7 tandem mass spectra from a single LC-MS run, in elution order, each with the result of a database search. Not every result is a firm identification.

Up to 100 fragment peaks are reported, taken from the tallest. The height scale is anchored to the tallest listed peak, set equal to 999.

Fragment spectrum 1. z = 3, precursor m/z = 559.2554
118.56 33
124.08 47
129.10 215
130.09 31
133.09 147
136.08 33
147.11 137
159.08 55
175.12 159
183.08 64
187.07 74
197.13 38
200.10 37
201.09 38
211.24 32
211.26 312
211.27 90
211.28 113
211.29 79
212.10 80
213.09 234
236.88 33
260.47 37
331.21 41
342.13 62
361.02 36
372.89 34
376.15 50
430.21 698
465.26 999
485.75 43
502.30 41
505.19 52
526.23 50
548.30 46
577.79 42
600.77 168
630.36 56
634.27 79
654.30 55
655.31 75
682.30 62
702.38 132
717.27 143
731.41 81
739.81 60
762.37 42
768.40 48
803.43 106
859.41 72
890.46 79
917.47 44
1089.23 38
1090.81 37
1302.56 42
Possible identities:
1. VPDYPEDPKNDEEK at M+1 [99%]
Ions assigned: 147.11: y1; 634.27: y5; 762.37: y6; 859.41: y7; 430.21: y7²⁺; 600.77: y10²⁺; 682.30: y11²⁺; 739.81: y12²⁺; 197.13: b2; 129.10: y1-H2O; 130.09: y1-NH3; 342.13: int(PED); 376.15: int(PDY); 505.19: int(DYPE); 717.27: int(PDYPED); 136.08: immonium Y

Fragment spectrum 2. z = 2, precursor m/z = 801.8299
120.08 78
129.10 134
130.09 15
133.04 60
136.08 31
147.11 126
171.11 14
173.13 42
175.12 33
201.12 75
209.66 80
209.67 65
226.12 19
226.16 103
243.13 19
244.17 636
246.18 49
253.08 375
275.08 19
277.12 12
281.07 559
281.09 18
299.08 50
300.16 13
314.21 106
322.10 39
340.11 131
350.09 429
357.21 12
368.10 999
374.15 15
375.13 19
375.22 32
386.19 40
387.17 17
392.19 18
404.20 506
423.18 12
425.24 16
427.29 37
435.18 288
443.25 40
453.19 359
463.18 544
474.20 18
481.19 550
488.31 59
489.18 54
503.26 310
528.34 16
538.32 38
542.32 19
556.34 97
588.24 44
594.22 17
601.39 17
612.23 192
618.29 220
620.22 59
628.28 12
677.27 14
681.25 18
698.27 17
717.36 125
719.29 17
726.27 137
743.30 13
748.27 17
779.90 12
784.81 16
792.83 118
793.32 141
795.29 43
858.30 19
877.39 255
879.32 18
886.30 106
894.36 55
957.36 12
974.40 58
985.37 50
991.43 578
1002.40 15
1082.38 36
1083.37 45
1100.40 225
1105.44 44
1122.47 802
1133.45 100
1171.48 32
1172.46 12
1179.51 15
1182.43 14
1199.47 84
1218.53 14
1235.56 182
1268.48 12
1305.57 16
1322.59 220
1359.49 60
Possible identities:
1. C(pyrocam)HSIMNC(cam)VDVC(cam)PK [75%]
Ions assigned: 147.11: y1; 244.17: y2; 404.20: y3; 503.26: y4; 618.29: y5; 717.36: y6; 877.39: y7; 991.43: y8; 1122.47: y9; 1235.56: y10; 1322.59: y11; 281.07: b2; 368.10: b3; 481.19: b4; 612.23: b5; 726.27: b6; 886.30: b7; 985.37: b8; 1100.40: b9; 1199.47: b10; 1359.49: b11; 129.10: y1-H2O; 130.09: y1-NH3; 226.16: y2-H2O; 386.19: y3-H2O; 387.17: y3-NH3; 974.40: y8-NH3; 1105.44: y9-NH3; 1218.53: y10-NH3; 1305.57: y11-NH3; 350.09: b3-H2O; 463.18: b4-H2O; 594.22: b5-H2O; 1082.38: b9-H2O; 1083.37: b9-NH3; 1182.43: b10-NH3; 253.08: a2; 340.11: a3; 453.19: a4; 858.30: a7; 1171.48: a10; 792.83: p-H2O²⁺; 793.32: p-NH3²⁺; 173.13: int(SI-CO); 201.12: int(SI); 275.08: int(NC(cam)); 374.15: int(NC(cam)V); 375.13: int(C(cam)VD); 474.20: int(C(cam)VDV); 489.18: int(NC(cam)VD); 133.04: immonium C(cam)

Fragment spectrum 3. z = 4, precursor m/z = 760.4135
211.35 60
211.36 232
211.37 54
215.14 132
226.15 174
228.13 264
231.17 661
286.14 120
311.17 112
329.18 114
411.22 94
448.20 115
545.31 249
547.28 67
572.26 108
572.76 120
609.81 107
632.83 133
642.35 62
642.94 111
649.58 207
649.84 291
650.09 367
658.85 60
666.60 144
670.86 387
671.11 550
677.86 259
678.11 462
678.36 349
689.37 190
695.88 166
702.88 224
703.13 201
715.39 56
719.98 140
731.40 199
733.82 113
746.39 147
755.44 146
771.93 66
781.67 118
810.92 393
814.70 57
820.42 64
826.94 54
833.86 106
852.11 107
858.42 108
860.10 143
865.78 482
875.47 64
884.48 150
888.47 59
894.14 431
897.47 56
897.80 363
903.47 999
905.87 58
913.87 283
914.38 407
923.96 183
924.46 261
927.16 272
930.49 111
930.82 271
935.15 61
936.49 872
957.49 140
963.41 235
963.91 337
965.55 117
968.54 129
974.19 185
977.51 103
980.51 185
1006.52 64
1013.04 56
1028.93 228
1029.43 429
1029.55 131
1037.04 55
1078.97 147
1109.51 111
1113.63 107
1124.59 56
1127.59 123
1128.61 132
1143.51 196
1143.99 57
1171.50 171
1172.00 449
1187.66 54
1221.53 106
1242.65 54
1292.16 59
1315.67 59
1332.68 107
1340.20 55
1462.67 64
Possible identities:
1. KPSSEIESVLGHLNEPELIHRDNLVLV at M+1 [98%]
Ions assigned: 231.17: y2; 965.55: y8; 226.15: b2; 642.35: b6; 858.42: b8; 957.49: b9; 1127.59: b11; 632.83: b12²⁺; 689.37: b13²⁺; 746.39: b14²⁺; 810.92: b15²⁺; 923.96: b17²⁺; 980.51: b18²⁺; 1037.04: b19²⁺; 865.78: b23³⁺; 903.47: b24³⁺; 936.49: b25³⁺; 974.19: b26³⁺; 924.46: b17²⁺ isotope

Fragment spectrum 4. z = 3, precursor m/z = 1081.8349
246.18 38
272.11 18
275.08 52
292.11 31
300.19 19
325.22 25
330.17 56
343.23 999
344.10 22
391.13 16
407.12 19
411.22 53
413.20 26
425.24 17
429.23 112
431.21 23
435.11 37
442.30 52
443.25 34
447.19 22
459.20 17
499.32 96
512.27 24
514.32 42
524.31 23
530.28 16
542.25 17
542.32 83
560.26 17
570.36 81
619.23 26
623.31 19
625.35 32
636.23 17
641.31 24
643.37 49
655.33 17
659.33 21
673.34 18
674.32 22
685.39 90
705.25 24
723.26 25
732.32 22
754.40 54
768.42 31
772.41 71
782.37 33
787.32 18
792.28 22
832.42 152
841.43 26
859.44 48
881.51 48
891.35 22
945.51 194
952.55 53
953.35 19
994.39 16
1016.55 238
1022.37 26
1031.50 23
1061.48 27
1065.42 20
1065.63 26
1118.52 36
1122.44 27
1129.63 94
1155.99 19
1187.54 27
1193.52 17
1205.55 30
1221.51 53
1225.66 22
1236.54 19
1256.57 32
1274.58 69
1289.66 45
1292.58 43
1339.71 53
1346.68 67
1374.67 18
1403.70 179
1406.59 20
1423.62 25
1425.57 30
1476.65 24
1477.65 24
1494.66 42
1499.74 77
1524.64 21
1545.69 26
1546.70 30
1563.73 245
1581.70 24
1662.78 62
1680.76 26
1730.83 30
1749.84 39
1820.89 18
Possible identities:
1. LVSEITESN(deam)GSSSMASVC(cam)GGC(cam)LALM(ox)DAGVPVK [95%]
Ions assigned: 246.18: y2; 343.23: y3; 442.30: y4; 499.32: y5; 570.36: y6; 685.39: y7; 832.42: y8; 945.51: y9; 1016.55: y10; 1129.63: y11; 1289.66: y12; 1346.68: y13; 1403.70: y14; 1563.73: y15; 782.37: y15²⁺; 1749.84: y17; 1820.89: y18; 1236.54: y25²⁺; 300.19: b3; 429.23: b4; 542.32: b5; 643.37: b6; 772.41: b7; 859.44: b8; 1031.50: b10; 1118.52: b11; 1205.55: b12; 1292.58: b13; 1423.62: b14; 1494.66: b15; 1581.70: b16; 1680.76: b17; 325.22: y3-H2O; 768.42: y8-CH4SO; 881.51: y9-CH4SO; 952.55: y10-CH4SO; 1065.63: y11-CH4SO; 1225.66: y12-CH4SO; 1339.71: y14-CH4SO; 1499.74: y15-CH4SO; 1546.70: y15-NH3; 411.22: b4-H2O; 524.31: b5-H2O; 625.35: b6-H2O; 754.40: b7-H2O; 841.43: b8-H2O; 1187.54: b12-H2O; 1274.58: b13-H2O; 1406.59: b14-NH3; 1476.65: b15-H2O; 514.32: a5; 275.08: int(C(cam)GG); 330.17: int(SEI); 391.13: int(M(ox)DAG); 431.21: int(SEIT); 435.11: int(C(cam)GGC(cam)); 447.19: int(ALM(ox)D); 1477.65: b15-H2O isotope

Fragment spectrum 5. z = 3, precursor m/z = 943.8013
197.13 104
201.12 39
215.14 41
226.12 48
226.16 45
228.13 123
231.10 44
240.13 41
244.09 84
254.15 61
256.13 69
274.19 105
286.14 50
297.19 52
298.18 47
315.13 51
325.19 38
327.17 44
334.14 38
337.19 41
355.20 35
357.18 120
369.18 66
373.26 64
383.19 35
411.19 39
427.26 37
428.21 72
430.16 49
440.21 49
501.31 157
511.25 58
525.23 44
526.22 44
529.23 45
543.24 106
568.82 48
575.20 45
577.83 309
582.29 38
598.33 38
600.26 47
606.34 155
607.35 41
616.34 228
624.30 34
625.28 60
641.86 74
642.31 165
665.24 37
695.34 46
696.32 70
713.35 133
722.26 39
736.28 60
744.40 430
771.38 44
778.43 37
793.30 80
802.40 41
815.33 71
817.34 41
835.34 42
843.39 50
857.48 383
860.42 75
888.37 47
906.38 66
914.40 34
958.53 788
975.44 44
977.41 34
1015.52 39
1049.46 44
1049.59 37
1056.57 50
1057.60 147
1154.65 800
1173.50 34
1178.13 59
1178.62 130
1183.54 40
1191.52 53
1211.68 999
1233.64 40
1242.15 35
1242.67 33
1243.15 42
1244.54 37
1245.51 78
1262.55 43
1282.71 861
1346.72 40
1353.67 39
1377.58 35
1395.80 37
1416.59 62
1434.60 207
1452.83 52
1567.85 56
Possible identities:
1. LNEADVAFDDTAN(deam)GIAGPVTLQDQVVR [99%]
Ions assigned: 274.19: y2; 373.26: y3; 501.31: y4; 616.34: y5; 744.40: y6; 857.48: y7; 958.53: y8; 1057.60: y9; 1154.65: y10; 577.83: y10²⁺; 1211.68: y11; 606.34: y11²⁺; 1282.71: y12; 641.86: y12²⁺; 1395.80: y13; 1452.83: y14; 1567.85: y15; 228.13: b2; 357.18: b3; 428.21: b4; 543.24: b5; 642.31: b6; 713.35: b7; 860.42: b8; 975.44: b9; 1191.52: b11; 1262.55: b12; 1377.58: b13; 1434.60: b14; 598.33: y5-H2O; 568.82: y10-H2O²⁺; 411.19: b4-NH3; 525.23: b5-H2O; 526.22: b5-NH3; 624.30: b6-H2O; 625.28: b6-NH3; 695.34: b7-H2O; 696.32: b7-NH3; 843.39: b8-NH3; 1173.50: b11-H2O; 1244.54: b12-H2O; 1416.59: b14-H2O; 197.13: int(PV); 201.12: int(VT); 215.14: int(TL); 226.12: int(AGP); 244.09: int(NE); 254.15: int(GPV); 286.14: int(ADV); 298.18: int(PVT); 315.13: int(NEA); 325.19: int(AGPV); 334.14: int(AFD); 355.20: int(GPVT); 430.16: int(NEAD)

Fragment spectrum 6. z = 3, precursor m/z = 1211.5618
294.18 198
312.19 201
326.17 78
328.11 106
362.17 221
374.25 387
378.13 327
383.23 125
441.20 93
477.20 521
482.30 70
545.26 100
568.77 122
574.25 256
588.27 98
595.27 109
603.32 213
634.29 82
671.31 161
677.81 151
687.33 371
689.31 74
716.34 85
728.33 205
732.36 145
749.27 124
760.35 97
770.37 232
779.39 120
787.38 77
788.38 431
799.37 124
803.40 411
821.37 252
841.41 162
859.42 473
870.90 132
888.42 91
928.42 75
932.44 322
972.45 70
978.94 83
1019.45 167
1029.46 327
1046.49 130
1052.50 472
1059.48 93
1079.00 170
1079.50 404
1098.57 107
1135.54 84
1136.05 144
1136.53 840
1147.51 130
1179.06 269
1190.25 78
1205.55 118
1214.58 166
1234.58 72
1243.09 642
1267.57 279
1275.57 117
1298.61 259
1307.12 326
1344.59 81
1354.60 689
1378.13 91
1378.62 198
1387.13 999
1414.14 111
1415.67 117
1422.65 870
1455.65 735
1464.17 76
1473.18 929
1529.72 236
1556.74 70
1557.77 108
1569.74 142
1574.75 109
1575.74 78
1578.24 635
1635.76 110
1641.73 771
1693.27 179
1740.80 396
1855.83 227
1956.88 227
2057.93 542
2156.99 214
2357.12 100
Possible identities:
1. VFDDPLTAC(cam)QGASLVTTDVWTSMGFEAENDARK at M+1 [99%]
Ions assigned: 374.25: y3; 603.32: y5; 732.36: y6; 803.40: y7; 932.44: y8; 1079.50: y9; 1136.53: y10; 568.77: y10²⁺; 1267.57: y11; 634.29: y11²⁺; 1354.60: y12; 677.81: y12²⁺; 1455.65: y13; 728.33: y13²⁺; 1641.73: y14; 821.37: y14²⁺; 1740.80: y15; 870.90: y15²⁺; 1855.83: y16; 928.42: y16²⁺; 1956.88: y17; 978.94: y17²⁺; 2057.93: y18; 1029.46: y18²⁺; 2156.99: y19; 1079.00: y19²⁺; 1135.54: y20²⁺; 2357.12: y21; 1179.06: y21²⁺; 1214.58: y22²⁺; 1243.09: y23²⁺; 1307.12: y24²⁺; 1387.13: y25²⁺; 1422.65: y26²⁺; 1473.18: y27²⁺; 1529.72: y28²⁺; 1578.24: y29²⁺; 1635.76: y30²⁺; 1693.27: y31²⁺; 362.17: b3; 477.20: b4; 574.25: b5; 687.33: b6; 788.38: b7; 859.42: b8; 1019.45: b9; 1147.51: b10; 1275.57: b12; 1574.75: b15; 1234.58: y23-NH3²⁺; 1298.61: y24-NH3²⁺; 1378.13: y25-H2O²⁺; 1378.62: y25-NH3²⁺; 1414.14: y26-NH3²⁺; 1464.17: y27-H2O²⁺; 1569.74: y29-NH3²⁺; 770.37: b7-H2O; 841.41: b8-H2O; 1344.59: b13-H2O; 1556.74: b15-H2O; 1205.55: p-NH3³⁺; 294.18: int(PLT-H2O); 312.19: int(PLT); 326.17: int(DPL); 328.11: int(DDP); 378.13: int(FDD); 383.23: int(PLTA); 441.20: int(DDPL); 1136.05: y20²⁺ isotope

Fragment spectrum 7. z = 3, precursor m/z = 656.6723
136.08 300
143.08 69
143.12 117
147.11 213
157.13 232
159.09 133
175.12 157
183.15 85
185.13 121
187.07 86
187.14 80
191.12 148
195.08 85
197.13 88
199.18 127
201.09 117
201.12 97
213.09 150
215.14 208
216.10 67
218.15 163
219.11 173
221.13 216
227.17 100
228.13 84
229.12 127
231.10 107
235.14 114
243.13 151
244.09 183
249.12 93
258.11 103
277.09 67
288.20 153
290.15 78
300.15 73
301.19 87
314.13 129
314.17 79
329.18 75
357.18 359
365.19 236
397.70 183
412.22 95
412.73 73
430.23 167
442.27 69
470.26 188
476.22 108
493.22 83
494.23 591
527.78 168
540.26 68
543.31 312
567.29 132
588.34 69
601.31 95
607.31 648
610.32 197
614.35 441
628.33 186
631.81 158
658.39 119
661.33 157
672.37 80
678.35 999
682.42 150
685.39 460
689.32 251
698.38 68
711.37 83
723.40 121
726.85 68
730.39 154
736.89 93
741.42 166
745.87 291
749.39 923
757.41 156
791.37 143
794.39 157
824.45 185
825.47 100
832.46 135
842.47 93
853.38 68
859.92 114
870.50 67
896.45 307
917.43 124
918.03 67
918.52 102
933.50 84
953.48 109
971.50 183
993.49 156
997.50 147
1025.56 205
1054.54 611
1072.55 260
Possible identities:
1. IN(deam)QIGTLTETFAAIEM(ox)AK [95%]
Ions assigned: 147.11: y1; 218.15: y2; 365.19: y3; 494.23: y4; 607.31: y5; 678.35: y6; 749.39: y7; 896.45: y8; 997.50: y9; 229.12: b2; 357.18: b3; 470.26: b4; 628.33: b6; 741.42: b7; 971.50: b9; 1072.55: b10; 301.19: y3-CH4SO; 430.23: y4-CH4SO; 476.22: y4-H2O; 543.31: y5-CH4SO; 614.35: y6-CH4SO; 661.33: y6-NH3; 685.39: y7-CH4SO; 832.46: y8-CH4SO; 933.50: y9-CH4SO; 610.32: b6-H2O; 723.40: b7-H2O; 824.45: b8-H2O; 1054.54: b10-H2O; 201.12: a2; 329.18: a3; 442.27: a4; 143.08: int(AA); 157.13: int(AI-CO); 185.13: int(AI); 187.14: int(TL-CO); 191.12: int(FA-CO); 197.13: int(TL-H2O); 213.09: int(TE-H2O); 215.14: int(TL); 216.10: int(N(deam)Q-CO); 219.11: int(FA); 221.13: int(TF-CO); 231.10: int(TE); 243.13: int(IE); 244.09: int(N(deam)Q); 249.12: int(TF); 277.09: int(EM(ox)); 290.15: int(FAA); 314.17: int(AIE)

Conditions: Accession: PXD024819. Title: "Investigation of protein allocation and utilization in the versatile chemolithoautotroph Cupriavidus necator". Origin (species): Cupriavidus necator H16. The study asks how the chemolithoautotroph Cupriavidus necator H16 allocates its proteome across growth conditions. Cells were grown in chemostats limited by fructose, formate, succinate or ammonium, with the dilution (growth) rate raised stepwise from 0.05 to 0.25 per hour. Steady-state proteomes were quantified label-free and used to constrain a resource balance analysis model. Experimental condition: strain: H16 (DSM 428); genome: GCA_000009285.2; material: whole cells; setting: chemostat steady state; medium: minimal medium, ammonium limitation (fructose carbon source); dilution rate: 0.20 per hour. enzyme=trypsin. Instrument and fragmentation method: Q Exactive HF, HCD.